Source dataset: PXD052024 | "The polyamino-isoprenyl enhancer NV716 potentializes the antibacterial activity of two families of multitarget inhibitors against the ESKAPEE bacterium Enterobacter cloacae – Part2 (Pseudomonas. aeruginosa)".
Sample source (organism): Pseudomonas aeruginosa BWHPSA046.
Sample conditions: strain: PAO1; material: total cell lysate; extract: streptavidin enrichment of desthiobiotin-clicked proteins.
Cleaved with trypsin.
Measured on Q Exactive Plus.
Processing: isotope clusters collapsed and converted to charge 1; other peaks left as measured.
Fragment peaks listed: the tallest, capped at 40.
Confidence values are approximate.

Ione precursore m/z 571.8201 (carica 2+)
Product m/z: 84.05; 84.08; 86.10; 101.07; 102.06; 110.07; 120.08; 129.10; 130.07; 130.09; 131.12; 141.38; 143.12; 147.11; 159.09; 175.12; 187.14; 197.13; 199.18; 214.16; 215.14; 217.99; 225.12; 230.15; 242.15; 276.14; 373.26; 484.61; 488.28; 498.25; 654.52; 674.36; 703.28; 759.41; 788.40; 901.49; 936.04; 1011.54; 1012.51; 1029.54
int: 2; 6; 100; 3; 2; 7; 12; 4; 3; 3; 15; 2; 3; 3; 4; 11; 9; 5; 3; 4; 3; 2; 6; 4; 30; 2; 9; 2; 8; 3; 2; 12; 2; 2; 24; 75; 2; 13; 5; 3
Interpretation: IQLNWDVVR [99%]
Chemical formula: C52H83N15O14 | Monoisotopic mass: 1141.6244 Da | Precursor mass error: +1.1 ppm | Bonds covered: 7 of 8 | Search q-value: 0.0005 | Measured neutral mass: 1141.626 Da | Order not shown by the fragments: none
What each peak is:
imm Q-NH3: 84.05
imm L/I: 86.10
imm Q: 101.07
imm W: 159.09
y1: 175.12
a2: 214.16
b2-NH3: 225.12
b2: 242.15
y3: 373.26
y4: 488.28
y5: 674.36
y6: 788.40
y7: 901.49
y8-H2O: 1011.54
y8-NH3: 1012.51
y8: 1029.54